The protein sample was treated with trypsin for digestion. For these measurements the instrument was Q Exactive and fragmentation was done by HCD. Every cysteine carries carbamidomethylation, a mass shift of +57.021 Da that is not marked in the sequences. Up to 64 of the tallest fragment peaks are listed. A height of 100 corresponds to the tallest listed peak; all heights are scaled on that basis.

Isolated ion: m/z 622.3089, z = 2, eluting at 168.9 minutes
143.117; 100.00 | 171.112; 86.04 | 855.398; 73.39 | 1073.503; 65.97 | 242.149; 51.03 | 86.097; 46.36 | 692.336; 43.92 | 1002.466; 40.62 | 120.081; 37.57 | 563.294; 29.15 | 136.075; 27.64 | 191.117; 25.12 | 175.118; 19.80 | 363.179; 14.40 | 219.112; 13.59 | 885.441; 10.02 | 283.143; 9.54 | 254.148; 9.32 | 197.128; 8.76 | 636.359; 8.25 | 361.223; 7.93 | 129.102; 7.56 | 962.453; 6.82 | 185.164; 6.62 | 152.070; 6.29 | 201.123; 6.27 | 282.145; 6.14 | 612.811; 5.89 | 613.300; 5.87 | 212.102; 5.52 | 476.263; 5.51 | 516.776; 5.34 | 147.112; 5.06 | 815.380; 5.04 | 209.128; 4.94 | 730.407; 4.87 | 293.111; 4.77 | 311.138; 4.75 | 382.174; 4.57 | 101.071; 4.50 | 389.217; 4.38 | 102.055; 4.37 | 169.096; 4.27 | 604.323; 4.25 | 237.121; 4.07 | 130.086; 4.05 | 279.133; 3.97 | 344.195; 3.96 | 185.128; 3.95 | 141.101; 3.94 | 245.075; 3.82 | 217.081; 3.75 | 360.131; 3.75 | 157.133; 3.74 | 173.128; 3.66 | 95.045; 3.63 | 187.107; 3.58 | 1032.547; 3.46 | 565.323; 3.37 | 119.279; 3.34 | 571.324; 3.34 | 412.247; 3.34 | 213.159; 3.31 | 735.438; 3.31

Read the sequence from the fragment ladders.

Given a precursor m/z of 622.3089 and a charge of 2+, the neutral mass equals 1242.603 Da.

y ions: C-terminus first, starting mass water plus a proton (19.018):
y1 175.118: +156.100 = R
y3 363.179: +188.061 = a gap that may be G + M, or S + T (this step gives no order)
y4 476.263: +113.084 = L/I
y5 563.294: +87.031 = S
y6 692.336: +129.042 = E
y7 855.398: +163.062 = Y
y8 1002.466: +147.068 = F
y9 1073.503: +71.037 = A
End of the y ladder to MH+: 170.11 = a gap that may be A + V, or G + L/I (this step gives no order)

Series: b; read from: N-terminus; start: a proton (1.007):
b2 171.112: +170.105 = a gap that may be A + V, or G + L/I (this step gives no order)
b3 242.149: +71.037 = A
b4 389.217: +147.068 = F

Partial sequence: (170.105 Da)AFYESL(188.061 Da)R. Read L as L or I.

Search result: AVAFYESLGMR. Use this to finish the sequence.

170.105 Da is AV, whose residues add up to 170.106.
188.061 Da is GM, whose residues add up to 188.062.
Whole peptide: calculated 1242.607 Da, measured 1242.603.

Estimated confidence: firm
Annotation:
immonium L/I	86.097
immonium E	102.055
immonium F	120.081
immonium Y	136.075
a2	143.117
b2	171.112
int. SL-CO	173.128
y1	175.118
int. AF-CO	191.117
int. SL	201.123
int. ES	217.081
int. AF	219.112
b3	242.149
int. FY-CO	283.143
int. YE	293.111
int. FY	311.138
a4	361.223
y3	363.179
int. AFY	382.174
b4	389.217
y4	476.263
y5	563.294
prec-H2O++	613.300
y6	692.336
y7	855.398
y8	1002.466
y9	1073.503